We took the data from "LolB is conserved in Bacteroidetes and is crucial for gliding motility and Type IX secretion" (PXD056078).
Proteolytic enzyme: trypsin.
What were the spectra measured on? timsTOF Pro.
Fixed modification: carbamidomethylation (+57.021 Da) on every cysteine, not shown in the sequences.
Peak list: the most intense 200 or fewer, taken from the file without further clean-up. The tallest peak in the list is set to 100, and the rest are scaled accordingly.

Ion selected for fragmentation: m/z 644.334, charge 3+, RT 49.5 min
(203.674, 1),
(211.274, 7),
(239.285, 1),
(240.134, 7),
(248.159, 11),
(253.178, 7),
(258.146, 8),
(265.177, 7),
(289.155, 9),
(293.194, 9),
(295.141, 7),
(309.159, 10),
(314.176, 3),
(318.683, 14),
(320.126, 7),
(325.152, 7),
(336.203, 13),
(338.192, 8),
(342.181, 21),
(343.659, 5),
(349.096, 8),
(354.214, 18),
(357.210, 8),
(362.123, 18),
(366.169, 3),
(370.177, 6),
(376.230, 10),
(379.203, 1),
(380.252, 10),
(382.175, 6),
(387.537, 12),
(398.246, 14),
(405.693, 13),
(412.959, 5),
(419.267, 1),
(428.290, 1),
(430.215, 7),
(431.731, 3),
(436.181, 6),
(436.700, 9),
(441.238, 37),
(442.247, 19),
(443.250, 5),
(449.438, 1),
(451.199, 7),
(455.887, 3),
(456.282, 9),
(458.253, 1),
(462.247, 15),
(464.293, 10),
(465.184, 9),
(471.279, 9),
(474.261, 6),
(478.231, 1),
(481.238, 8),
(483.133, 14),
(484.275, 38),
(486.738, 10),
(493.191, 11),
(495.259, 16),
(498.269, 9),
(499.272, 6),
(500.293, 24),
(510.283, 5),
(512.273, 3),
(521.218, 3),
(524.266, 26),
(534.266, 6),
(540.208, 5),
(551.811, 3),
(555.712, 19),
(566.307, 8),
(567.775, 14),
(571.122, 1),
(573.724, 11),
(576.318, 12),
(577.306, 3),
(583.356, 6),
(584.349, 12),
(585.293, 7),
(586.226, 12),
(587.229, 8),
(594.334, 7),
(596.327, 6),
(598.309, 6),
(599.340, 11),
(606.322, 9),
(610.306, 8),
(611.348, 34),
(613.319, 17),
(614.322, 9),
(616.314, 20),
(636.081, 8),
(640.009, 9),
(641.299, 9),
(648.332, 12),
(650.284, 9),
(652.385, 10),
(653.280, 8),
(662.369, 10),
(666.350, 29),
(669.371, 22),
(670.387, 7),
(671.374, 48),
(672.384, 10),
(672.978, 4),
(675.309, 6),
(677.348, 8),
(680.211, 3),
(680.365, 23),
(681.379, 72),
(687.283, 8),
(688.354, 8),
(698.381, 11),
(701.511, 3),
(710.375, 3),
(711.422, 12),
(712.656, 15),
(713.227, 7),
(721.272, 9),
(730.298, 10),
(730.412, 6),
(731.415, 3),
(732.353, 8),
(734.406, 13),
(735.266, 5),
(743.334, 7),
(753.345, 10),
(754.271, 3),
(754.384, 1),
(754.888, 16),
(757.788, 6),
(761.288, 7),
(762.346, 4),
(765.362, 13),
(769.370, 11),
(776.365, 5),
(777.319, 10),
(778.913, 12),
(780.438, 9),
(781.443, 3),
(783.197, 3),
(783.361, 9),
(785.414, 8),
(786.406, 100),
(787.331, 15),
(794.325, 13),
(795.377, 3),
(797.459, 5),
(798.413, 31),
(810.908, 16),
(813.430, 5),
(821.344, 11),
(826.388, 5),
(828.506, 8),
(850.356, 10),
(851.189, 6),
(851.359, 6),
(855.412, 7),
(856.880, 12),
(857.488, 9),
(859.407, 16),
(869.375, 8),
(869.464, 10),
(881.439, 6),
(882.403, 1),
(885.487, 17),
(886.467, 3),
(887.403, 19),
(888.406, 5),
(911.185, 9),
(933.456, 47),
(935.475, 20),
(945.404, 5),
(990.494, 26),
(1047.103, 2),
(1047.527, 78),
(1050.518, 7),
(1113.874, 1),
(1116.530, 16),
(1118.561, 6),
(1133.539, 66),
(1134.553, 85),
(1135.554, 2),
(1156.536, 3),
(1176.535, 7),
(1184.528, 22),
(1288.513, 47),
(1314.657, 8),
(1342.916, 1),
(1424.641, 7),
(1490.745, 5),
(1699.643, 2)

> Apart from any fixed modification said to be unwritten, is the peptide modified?
The answer is no.

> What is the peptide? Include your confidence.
{"VNQVGLSVSGGFDYFITK": "99%"}

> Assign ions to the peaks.
248.159 -> y2 | 671.374 -> y5 | 786.406 -> y6 | 933.456 -> y7 | 990.494 -> y8 | 1047.527 -> y9 | 524.266 -> y9++ | 1134.553 -> y10 | 567.775 -> y10++ | 1490.745 -> y14 | 342.181 -> b3 | 441.238 -> b4 | 498.269 -> b5 | 611.348 -> b6 | 698.381 -> b7 | 797.459 -> b8 | 769.370 -> y6-NH3 | 486.738 -> y8-H2O++ | 1116.530 -> y10-H2O | 325.152 -> b3-NH3 | 481.238 -> b5-NH3 | 594.334 -> b6-NH3 | 680.365 -> b7-H2O | 780.438 -> b8-NH3 | 314.176 -> a3 | 583.356 -> a6 | 670.387 -> a7 | 240.134 -> internal GLS-H2O | 258.146 -> internal GLS | 320.126 -> internal GFD | 357.210 -> internal VGLS | 499.272 -> b5 13C | 781.443 -> b8-NH3 13C | 1135.554 -> y10 13C

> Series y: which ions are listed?
y2, y5, y6, y7, y8, y9, y10 and y14.

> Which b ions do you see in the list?
b3, b4, b5, b6, b7 and b8.

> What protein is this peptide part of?
Outer membrane protein beta-barrel domain-containing protein (SAMN05444388_104137, A0A1M5MDL2), residues 129 to 146.

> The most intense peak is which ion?
The ion observed at m/z 786.406 is y6. It represents the last 6 residues (DYFITK), charge 1+.